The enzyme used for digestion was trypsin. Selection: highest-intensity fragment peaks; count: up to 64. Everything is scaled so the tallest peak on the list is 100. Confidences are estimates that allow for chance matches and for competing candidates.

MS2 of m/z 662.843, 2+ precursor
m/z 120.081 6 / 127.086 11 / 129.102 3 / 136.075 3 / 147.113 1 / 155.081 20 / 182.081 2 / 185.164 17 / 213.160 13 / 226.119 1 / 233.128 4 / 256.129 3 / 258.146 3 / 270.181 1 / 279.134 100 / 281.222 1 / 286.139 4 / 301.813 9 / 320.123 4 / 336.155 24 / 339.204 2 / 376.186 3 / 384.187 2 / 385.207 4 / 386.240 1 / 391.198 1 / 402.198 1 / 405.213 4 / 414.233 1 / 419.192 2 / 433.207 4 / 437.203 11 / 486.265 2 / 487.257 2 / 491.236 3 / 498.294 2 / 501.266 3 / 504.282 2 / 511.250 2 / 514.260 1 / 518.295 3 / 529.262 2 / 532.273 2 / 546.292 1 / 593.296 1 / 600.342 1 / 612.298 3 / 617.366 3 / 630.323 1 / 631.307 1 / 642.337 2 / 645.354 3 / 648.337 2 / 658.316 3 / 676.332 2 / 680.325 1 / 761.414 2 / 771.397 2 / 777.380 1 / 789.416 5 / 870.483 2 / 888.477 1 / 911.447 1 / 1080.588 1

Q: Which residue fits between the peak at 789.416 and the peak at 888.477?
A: gap=99.061; residue=valine (V); residue mass=99.068

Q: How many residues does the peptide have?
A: 13 amino acid residues.

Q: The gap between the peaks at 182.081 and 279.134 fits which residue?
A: The gap equals 97.053 and corresponds to proline (P), which has a residue mass of 97.053.

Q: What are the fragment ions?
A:
imm(F) 120.081
internal-GP-CO 127.086
imm(Y) 136.075
internal-GP 155.081
y1 182.081
a2 185.164
b2 213.160
internal-TGP 256.129
internal-GLS 258.146
y2 279.134
internal-DGL 286.139
internal-FDG 320.123
y3 336.155
internal-LFD 376.186
y4-H2O 419.192
internal-LFDG 433.207
y4 437.203
a5 504.282
b5-H2O 514.260
b5 532.273
y6 593.296
a6 617.366
b6 645.354
y7 680.325
a8 761.414
b8-H2O 771.397
b8 789.416
b9 888.477

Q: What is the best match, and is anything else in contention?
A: VLFDGLSGVTGPY - 99%